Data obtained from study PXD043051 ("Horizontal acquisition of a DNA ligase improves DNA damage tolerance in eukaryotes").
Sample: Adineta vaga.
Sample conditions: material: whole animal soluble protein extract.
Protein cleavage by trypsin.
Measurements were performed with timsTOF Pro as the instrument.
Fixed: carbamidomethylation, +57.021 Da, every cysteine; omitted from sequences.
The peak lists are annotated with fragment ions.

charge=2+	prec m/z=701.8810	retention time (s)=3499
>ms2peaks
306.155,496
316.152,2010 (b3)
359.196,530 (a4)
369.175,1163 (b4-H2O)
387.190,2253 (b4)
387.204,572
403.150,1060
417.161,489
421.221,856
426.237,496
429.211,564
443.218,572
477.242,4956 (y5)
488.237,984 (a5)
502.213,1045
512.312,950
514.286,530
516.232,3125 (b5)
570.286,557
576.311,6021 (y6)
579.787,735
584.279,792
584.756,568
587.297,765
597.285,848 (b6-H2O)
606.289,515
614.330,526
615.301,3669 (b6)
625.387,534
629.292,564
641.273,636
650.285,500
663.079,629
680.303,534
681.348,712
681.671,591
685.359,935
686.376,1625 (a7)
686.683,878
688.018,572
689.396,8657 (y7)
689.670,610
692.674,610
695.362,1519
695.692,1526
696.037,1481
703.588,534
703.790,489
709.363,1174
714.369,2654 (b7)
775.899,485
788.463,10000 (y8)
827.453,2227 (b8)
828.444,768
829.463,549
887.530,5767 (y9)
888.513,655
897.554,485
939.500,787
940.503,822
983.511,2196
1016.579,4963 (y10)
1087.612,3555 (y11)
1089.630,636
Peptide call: SDIAEVVLVGGSTR, high, 99%
Molecular formula: C59H103N17O22 | Calculated monoisotopic mass: 1401.7464 Da | Share of listed intensity explained: 65% | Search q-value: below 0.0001 | Precursor neutral mass: 1401.747 Da | Order not fixed by the main ion series: S1-I3, G10-R14